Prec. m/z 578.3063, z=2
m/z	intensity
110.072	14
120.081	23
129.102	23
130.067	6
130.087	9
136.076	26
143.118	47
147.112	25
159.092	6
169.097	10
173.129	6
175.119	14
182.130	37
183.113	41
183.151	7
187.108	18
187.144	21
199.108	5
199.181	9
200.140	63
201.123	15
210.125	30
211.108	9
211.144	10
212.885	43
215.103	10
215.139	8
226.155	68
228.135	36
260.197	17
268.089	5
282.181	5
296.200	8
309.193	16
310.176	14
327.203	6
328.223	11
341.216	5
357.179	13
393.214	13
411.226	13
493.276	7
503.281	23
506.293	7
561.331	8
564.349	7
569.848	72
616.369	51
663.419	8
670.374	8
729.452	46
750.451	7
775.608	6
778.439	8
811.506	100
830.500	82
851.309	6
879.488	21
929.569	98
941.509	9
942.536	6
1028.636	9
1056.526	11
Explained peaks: imm. Y (136.076); a2 (187.108); y1 (175.119); y8 (1056.526); b2 (215.103); y7 (941.509); y6 (778.439); y5 (663.419); y4 (564.349)
Ranked matches:
1. VDYDVYLLR | 90%
Chemical formula: C54H82N12O16
Theoretical neutral mass: 1154.5972 Da
Share of listed intensity explained: 8%
Bonds covered: 6 of 8
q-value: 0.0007
Neutral mass: 1154.598 Da
Residues the ladder does not order: Y6-L8
Another precursor seems to contribute: QVVTLLNELK, 2+, precursor 578.85. Ions: y1 (147.112); b2 (228.135); y2 (260.197); b3 (327.203); y4 (503.281); y5 (616.369); y6 (729.452); y7 (830.500); y8 (929.569); y9 (1028.636)

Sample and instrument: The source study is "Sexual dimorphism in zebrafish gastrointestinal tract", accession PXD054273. Source species: Danio rerio. Label-free proteomics of the zebrafish gastrointestinal tract to identify proteins underlying sexual dimorphism in digestion, absorption and drug metabolism. Sample details: material: gastrointestinal tract. The digesting enzyme was trypsin. Instrument: Q Exactive HF, HCD.